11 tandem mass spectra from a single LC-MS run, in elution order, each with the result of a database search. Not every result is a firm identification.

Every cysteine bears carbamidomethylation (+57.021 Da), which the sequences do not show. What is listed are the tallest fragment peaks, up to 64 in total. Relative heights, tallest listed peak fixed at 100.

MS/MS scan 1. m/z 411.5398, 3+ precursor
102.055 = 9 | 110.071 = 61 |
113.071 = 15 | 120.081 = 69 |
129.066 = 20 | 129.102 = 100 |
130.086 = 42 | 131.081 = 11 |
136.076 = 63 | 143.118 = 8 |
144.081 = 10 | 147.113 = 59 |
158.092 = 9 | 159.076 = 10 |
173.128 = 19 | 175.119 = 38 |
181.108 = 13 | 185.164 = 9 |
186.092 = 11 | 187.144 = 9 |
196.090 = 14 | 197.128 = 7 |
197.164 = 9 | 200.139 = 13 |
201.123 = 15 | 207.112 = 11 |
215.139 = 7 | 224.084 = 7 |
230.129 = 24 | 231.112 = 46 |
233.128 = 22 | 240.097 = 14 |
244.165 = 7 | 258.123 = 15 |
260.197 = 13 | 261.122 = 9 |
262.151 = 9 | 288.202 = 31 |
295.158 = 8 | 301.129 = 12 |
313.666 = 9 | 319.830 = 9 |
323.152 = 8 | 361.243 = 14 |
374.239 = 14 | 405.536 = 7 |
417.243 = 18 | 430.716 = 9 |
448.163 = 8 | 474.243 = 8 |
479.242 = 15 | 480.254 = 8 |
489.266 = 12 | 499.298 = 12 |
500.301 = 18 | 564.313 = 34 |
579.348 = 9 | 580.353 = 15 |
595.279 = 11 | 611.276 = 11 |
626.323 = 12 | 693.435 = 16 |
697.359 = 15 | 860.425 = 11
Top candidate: QFPYAHN(+0.98)NLK (95%) or QFPYAHNN(+0.98)LK (5%)
The site of the modification is ambiguous.
Assignments under the best match: imm(H) (110.071), imm(F) (120.081), y1-H2O (129.102), y1-NH3 (130.086), imm(Y) (136.076), y1 (147.113), b2-H2O (258.123), y2 (260.197), y5²⁺ (313.666), y8³⁺ (319.830), y3 (374.239), p-H2O³⁺ (405.536), y7²⁺ (430.716), y8²⁺ (479.242), y4 (489.266), y5 (626.323), y6 (697.359), y7 (860.425)

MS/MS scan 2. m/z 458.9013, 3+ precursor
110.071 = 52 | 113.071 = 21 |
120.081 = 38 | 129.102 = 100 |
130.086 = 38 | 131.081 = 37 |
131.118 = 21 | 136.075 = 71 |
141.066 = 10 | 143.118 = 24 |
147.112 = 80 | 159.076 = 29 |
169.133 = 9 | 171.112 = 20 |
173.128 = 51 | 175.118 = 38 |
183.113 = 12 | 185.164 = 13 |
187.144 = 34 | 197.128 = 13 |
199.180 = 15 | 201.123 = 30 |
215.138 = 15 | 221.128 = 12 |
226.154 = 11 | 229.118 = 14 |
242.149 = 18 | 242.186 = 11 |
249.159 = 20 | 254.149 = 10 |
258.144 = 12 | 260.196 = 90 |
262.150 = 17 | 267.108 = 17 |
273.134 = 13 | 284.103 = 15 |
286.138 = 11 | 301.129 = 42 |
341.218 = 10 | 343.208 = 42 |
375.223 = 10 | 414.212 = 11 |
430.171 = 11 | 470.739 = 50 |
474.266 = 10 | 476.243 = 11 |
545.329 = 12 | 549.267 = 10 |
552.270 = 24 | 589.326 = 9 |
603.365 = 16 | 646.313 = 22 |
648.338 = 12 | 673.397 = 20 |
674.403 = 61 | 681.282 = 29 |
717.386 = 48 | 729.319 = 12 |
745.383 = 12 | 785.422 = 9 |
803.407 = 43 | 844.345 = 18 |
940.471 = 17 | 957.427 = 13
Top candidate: GTIYHED(+14.02)GIDIK (60%) or GTIYHE(+14.02)DGIDIK (30%)
The site of the modification is ambiguous.
Assignments under the best match: imm(H) (110.071), y1-H2O (129.102), y1-NH3 (130.086), a2 (131.081), imm(Y) (136.075), b2-H2O (141.066), y1 (147.112), b2 (159.076), y2-H2O (242.186), b3-H2O (254.149), y2 (260.196), int. GID (286.138), y3 (375.223), int. IYH (414.212), int. YHE (430.171), y8²⁺ (470.739), y5 (545.329), y9²⁺ (552.270), y7 (803.407), y8 (940.471)

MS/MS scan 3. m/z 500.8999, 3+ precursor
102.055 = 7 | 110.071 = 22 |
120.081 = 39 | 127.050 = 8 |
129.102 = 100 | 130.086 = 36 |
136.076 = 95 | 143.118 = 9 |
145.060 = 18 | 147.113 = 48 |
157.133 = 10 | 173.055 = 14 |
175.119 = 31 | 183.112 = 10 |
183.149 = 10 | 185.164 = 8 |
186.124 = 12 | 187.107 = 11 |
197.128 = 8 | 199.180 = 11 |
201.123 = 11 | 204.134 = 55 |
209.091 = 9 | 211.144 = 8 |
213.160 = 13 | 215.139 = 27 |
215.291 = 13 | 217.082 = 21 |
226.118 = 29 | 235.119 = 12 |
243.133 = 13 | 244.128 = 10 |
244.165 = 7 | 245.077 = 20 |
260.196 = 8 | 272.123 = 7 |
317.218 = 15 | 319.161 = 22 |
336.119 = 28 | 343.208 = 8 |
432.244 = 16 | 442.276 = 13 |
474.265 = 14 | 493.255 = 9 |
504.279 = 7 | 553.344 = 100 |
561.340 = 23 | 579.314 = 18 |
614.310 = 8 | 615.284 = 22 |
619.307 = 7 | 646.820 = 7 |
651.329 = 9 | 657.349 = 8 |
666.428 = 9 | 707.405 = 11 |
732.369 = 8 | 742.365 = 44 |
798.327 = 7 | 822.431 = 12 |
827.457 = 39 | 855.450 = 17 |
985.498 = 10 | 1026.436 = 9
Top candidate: DGVDEYN(+0.98)KFIDGK (99%)
Assignments: imm(E) (102.055), imm(F) (120.081), y1-H2O (129.102), y1-NH3 (130.086), imm(Y) (136.076), a2 (145.060), y1 (147.113), b2 (173.055), y2-H2O (186.124), y2-NH3 (187.107), y2 (204.134), a3 (244.128), b3 (272.123), y3 (319.161), y4 (432.244), y8²⁺ (493.255), int. N(+0.98)KFI (504.279), y5 (579.314), y10²⁺ (615.284), y6 (707.405), y7 (822.431), y8 (985.498)

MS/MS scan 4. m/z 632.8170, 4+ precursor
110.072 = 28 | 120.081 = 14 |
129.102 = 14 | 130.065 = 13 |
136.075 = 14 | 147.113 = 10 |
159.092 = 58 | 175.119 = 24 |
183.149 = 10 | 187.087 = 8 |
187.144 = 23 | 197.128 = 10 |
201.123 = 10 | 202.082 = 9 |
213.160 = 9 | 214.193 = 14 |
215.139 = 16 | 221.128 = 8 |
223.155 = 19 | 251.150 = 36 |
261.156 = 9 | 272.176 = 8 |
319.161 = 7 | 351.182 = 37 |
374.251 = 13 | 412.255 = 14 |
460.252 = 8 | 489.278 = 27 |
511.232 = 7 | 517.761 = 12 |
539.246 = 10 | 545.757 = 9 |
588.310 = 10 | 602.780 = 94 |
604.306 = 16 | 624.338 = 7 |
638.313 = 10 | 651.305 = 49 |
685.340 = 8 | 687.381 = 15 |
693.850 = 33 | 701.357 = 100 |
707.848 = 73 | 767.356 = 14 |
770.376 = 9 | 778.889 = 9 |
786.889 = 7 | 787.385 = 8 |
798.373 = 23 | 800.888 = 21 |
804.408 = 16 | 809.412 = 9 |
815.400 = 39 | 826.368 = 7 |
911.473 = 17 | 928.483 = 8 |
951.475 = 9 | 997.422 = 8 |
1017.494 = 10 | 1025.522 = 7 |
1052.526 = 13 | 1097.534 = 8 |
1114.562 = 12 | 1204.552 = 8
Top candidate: unidentified

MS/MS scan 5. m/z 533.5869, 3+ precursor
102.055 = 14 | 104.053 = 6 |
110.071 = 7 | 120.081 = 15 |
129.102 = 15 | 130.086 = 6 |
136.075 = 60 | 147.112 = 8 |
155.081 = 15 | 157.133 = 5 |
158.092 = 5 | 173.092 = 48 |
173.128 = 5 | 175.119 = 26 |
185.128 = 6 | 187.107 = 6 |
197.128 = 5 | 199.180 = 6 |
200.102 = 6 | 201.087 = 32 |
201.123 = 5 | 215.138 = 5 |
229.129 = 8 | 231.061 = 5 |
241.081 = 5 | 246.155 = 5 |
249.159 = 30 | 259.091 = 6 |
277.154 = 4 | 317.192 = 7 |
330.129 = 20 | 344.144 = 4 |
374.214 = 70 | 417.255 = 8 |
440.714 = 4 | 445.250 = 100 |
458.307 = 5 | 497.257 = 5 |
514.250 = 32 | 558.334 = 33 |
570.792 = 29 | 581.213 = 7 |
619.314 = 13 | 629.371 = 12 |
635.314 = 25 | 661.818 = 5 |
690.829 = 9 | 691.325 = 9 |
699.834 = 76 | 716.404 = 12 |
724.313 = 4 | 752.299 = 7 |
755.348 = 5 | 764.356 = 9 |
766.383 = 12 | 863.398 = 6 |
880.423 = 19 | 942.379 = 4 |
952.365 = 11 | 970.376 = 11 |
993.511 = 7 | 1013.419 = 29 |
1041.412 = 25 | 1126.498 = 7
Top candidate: no peptide assigned

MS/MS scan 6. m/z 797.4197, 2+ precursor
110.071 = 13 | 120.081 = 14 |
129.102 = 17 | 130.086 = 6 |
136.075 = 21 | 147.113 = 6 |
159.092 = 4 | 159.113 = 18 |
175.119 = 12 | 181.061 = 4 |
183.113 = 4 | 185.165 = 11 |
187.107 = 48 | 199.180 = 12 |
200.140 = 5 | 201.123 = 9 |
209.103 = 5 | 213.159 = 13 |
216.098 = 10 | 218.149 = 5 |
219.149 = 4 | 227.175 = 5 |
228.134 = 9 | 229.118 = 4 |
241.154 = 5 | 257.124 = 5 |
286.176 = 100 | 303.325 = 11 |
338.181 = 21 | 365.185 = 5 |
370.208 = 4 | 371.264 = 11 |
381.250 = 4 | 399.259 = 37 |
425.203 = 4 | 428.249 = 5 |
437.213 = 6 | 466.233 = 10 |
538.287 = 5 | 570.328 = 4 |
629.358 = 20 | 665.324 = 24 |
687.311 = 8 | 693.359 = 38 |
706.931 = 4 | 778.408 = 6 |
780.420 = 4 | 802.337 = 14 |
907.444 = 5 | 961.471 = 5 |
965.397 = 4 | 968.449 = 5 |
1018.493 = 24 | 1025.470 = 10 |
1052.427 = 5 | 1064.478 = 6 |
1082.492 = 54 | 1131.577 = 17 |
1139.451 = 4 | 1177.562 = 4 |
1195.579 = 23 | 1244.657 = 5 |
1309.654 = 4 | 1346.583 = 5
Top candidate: SVVIIGGGW(+31.99)GGLTM(+15.99)AK (90%)
Assignments: y1-H2O (129.102), y1-NH3 (130.086), y1 (147.113), imm(W) (159.092), a2 (159.113), int. VI-CO (185.165), b2 (187.107), int. II-CO (199.180), y2-H2O (200.140), y2-NH3 (201.123), int. VI (213.159), y2 (218.149), int. II (227.175), int. IGG (228.134), b3 (286.176), y3 (365.185), a4 (371.264), b4-H2O (381.250), b4 (399.259), y4 (466.233), y7-CH4SO (629.358), y7 (693.359), y10-CH4SO (961.471), y9 (968.449), y11-CH4SO (1018.493), y10 (1025.470), y11-H2O (1064.478), y11 (1082.492), y12-CH4SO (1131.577), y12-H2O (1177.562), y12 (1195.579), y13-CH4SO (1244.657)

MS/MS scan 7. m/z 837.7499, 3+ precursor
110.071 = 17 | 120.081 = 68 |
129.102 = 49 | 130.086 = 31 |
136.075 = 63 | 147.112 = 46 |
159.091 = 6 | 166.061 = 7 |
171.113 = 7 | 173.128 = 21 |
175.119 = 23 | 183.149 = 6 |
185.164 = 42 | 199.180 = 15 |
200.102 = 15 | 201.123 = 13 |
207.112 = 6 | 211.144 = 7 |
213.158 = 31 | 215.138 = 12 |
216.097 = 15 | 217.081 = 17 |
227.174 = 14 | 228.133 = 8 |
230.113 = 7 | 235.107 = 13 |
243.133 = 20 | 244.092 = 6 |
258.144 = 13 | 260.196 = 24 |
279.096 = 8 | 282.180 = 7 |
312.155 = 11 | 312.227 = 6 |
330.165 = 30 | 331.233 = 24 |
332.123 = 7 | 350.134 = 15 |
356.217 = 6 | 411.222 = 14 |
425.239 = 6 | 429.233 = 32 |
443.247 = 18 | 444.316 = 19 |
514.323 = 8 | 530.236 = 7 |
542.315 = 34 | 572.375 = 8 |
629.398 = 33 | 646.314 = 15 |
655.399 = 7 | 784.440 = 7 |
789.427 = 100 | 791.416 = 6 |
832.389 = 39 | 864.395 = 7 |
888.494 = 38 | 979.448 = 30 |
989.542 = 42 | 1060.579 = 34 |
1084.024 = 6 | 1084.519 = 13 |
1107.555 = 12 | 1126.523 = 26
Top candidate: LVSEILESN(+0.98)GSSSMATVCGGSLALK (90%)
Assignments: y1-H2O (129.102), y1-NH3 (130.086), y1 (147.112), a2 (185.164), b2 (213.158), int. GSL (258.144), y2 (260.196), b3-H2O (282.180), int. SEI-H2O (312.155), int. SEI (330.165), y3 (331.233), int. EIL (356.217), b4-H2O (411.222), b4 (429.233), int. SEIL (443.247), y4 (444.316), y5-NH3 (514.323), b5 (542.315), b6 (655.399), b7 (784.440), y18²⁺ (864.395)

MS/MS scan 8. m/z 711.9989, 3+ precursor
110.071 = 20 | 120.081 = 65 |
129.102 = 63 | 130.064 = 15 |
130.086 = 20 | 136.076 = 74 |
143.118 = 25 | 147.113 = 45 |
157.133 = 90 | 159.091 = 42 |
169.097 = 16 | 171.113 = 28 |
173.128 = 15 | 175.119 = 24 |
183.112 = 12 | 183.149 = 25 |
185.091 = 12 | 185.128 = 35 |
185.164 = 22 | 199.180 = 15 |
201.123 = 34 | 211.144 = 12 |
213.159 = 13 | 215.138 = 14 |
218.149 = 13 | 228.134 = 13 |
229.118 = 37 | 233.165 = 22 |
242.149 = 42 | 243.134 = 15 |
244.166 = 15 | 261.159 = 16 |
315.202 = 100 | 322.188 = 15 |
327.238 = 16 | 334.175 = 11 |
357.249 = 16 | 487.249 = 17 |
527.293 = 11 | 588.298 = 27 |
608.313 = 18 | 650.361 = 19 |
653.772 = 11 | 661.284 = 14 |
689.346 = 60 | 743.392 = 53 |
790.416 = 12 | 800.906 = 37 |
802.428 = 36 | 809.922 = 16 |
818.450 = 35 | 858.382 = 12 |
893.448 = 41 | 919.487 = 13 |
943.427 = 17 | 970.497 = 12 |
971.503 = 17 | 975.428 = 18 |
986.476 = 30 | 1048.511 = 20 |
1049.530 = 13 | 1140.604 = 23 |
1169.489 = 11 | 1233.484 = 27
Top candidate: ALGLYMNM(+15.99)ADDVLTTGDPAK and a sodium ion in place of a proton (+21.982 Da), position not fixed by the fragments (45%) or ALGLYM(+15.99)NMADDVLTTGDPAK plus a sodium ion in place of a proton (+21.982 Da), site not determined (40%)
The site of the modification is ambiguous.
Assignments under the best match: y1-H2O (129.102), y1-NH3 (130.086), imm(Y) (136.076), y1 (147.113), a2 (157.133), b2 (185.128), y2-NH3 (201.123), y2 (218.149), b3 (242.149), y3 (315.202), int. GLY (334.175), y5 (487.249), y6 (588.298), y7 (689.346), y8 (802.428), y18-CH4SO²⁺ (943.427), y18²⁺ (975.428), b11-CH4SO (1169.489), b11 (1233.484)

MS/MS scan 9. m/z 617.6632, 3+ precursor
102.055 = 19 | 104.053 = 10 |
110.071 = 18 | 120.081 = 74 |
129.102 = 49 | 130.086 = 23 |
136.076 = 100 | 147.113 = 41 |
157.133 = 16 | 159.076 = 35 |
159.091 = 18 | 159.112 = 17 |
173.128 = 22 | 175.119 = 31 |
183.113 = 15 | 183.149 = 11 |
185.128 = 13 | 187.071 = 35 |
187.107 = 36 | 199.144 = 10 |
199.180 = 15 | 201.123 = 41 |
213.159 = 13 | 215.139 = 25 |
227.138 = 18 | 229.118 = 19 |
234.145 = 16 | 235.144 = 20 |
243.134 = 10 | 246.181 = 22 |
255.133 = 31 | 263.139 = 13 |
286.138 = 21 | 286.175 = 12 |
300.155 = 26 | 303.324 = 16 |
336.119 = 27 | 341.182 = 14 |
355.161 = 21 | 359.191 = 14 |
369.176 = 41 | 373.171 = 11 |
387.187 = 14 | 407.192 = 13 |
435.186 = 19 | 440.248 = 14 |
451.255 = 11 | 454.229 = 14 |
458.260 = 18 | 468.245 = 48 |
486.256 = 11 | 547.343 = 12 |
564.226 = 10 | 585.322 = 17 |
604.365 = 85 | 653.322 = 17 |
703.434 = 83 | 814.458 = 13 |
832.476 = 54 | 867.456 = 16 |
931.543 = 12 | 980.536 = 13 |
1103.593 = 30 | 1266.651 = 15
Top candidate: DALSVVYGDVEVGSTLVK (99%)
Assignments: imm(E) (102.055), y1-H2O (129.102), y1-NH3 (130.086), imm(Y) (136.076), y1 (147.113), int. AL-CO (157.133), a2 (159.076), int. SV-CO (159.112), int. LS-CO (173.128), int. LS-H2O (183.113), int. AL (185.128), b2 (187.071), int. SV (187.107), int. VV (199.144), int. LS (201.123), int. LV (213.159), int. TL (215.139), int. VE (229.118), int. VY-CO (235.144), y2 (246.181), int. VY (263.139), int. EVG (286.138), int. SVV (286.175), b3 (300.155), int. YGD (336.119), a4 (359.191), b4-H2O (369.176), int. EVGS (373.171), b4 (387.187), int. VYGD (435.186), a5 (458.260), b5-H2O (468.245), b5 (486.256), y5 (547.343), b6 (585.322), y6 (604.365), y7 (703.434), y8-H2O (814.458), y8 (832.476), y9 (931.543), y11 (1103.593), y12 (1266.651)

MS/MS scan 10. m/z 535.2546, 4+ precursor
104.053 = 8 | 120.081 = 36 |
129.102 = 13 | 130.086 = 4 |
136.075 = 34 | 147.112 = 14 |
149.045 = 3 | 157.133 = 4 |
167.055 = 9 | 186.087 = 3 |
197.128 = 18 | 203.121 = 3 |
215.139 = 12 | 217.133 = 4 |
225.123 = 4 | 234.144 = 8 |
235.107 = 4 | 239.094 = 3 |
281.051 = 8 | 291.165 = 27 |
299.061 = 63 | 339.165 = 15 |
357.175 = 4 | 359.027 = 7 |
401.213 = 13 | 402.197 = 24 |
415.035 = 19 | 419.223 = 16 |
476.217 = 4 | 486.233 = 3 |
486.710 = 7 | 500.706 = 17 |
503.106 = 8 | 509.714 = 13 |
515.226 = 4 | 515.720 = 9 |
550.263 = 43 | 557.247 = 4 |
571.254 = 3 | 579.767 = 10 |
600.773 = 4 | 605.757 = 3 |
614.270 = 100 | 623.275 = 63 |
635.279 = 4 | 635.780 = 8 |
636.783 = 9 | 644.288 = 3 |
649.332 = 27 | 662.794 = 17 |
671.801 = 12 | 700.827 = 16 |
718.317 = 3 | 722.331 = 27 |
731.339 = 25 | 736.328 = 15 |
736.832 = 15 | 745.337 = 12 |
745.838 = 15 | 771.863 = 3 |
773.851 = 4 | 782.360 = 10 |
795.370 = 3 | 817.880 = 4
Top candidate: ELNFAYLEINPFVMQGSK and a calcium ion in place of two protons (+37.947 Da), position not fixed by the fragments (90%)
Assignments: imm(M) (104.053), imm(F) (120.081), y1-H2O (129.102), y1-NH3 (130.086), imm(Y) (136.075), y1 (147.112), a2 (215.139), b2-H2O (225.123), y2 (234.144), y3 (291.165), b3-H2O (339.165), b3 (357.175), y4-H2O (401.213), y4-NH3 (402.197), y4 (419.223), b4-H2O (486.233), y5 (550.263), y11-H2O²⁺ (635.279), y11-NH3²⁺ (635.780), y11²⁺ (644.288), y6 (649.332), y12²⁺ (700.827), y13-NH3²⁺ (773.851), y13²⁺ (782.360), y14²⁺ (817.880)

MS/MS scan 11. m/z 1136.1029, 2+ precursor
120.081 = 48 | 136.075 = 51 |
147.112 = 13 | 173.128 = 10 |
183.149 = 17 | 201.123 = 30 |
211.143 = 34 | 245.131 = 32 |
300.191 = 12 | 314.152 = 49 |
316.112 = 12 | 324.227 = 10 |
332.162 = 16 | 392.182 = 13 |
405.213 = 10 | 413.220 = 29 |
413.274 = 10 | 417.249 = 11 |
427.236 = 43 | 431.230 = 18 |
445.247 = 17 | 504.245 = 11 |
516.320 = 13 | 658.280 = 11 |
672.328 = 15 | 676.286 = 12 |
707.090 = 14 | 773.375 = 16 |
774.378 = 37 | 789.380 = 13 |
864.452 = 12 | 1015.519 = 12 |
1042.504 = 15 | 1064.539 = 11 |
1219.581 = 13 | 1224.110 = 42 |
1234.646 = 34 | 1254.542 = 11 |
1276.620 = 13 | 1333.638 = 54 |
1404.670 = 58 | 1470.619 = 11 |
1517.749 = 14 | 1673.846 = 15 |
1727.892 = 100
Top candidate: MLSIVPLLAGGGLFETGAGGS(+27.99)APK (80%) or something else (20%)
Assignments: imm(F) (120.081), y1 (147.112), int. LS-CO (173.128), int. PL-CO (183.149), int. LS (201.123), int. PL (211.143), b2 (245.131), int. SIV (300.191), b3-H2O (314.152), int. PLL (324.227), b3 (332.162), int. LSIV (413.274), a4 (417.249), b4-H2O (427.236), b4 (445.247), y8 (672.328), y9 (773.375), y19²⁺ (864.452), y13 (1219.581), y14 (1276.620), y15 (1333.638), y16 (1404.670), y17 (1517.749), y19 (1727.892)

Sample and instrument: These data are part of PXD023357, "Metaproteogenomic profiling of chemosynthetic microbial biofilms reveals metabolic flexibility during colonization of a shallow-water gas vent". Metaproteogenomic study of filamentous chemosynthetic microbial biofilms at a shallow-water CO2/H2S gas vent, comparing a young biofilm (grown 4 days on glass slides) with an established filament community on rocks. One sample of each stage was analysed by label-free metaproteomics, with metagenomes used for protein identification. Conditions of this sample: organism: microbial mat metagenome (Epsilon- and Gammaproteobacteria); material: filamentous microbial biofilm; setting: shallow-water marine gas vent, about 3 m depth; extract: total protein, Laemmli buffer and urea, in-gel trypsin digest; method: label-free nanoLC-MS/MS, C18, Q Exactive HF, data-dependent acquisition. Enzymatic digestion was performed using trypsin.